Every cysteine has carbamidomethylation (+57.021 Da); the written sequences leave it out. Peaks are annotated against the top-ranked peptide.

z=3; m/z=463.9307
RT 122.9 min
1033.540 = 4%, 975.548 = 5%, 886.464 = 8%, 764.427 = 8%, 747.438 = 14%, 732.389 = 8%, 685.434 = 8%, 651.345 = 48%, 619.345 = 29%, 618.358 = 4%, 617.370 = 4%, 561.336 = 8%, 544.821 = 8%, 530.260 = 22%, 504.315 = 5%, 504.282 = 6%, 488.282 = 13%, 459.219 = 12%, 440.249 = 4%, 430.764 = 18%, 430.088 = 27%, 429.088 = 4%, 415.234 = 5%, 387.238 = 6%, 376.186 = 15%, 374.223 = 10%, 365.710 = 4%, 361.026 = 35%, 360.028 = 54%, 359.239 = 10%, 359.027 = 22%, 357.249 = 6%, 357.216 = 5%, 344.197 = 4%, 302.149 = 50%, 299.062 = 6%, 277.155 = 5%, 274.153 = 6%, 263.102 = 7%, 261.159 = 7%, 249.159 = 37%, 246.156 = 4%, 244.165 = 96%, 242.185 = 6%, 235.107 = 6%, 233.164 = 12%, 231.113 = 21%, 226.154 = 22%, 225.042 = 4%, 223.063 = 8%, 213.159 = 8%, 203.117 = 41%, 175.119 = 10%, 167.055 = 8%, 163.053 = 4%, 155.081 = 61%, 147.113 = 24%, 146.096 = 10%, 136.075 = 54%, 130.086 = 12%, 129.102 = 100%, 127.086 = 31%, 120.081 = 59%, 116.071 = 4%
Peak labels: 147.11 y1 +K | 244.17 y2 +P | 357.25 y3 +L | 504.32 y4 +F | 619.35 y5 +D | 747.44 y6 +K | 374.22 y6^2 | 430.76 y7^2 +L | 975.55 y8 +D | 488.28 y8^2 | 544.82 y9^2 +L | 618.36 y10^2 +F | 155.08 b2 +(+26.02)-AG | 302.15 b3 +F | 415.23 b4 +L | 530.26 b5 +D | 886.46 b8 +LKD | 1033.54 b9 +F | 129.10 y1-H2O | 130.09 y1-NH3 | 226.15 y2-H2O | 365.71 y6-NH3^2 | 127.09 a2 | 274.15 a3 | 387.24 a4 | 233.16 internal FL-CO | 235.11 internal DF-CO | 242.19 internal LK | 261.16 internal FL | 263.10 internal DF | 376.19 internal FLD | 504.28 internal LKDF | 120.08 imm. F
Proposed sequence: (+26.02)-AGFLDLKDFLPK
Posterior probability: 90%
Modified residues: an acetaldehyde adduct on the N-terminus
Monoisotopic mass: 1388.7704 Da
Bond coverage: 10 of 11
Organism: Homo sapiens
Residues whose order the peaks leave open: A1-G2

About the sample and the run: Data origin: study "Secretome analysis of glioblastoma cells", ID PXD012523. Sample from Homo sapiens. Sample details: strain: LN308 glioblastoma cell line; material: conditioned medium (secretome); medium: serum-free DMEM; extract: ethanol-precipitated proteins, tryptic digest. The peptides result from digestion with trypsin. Fragmentation by HCD; spectra measured on Q Exactive.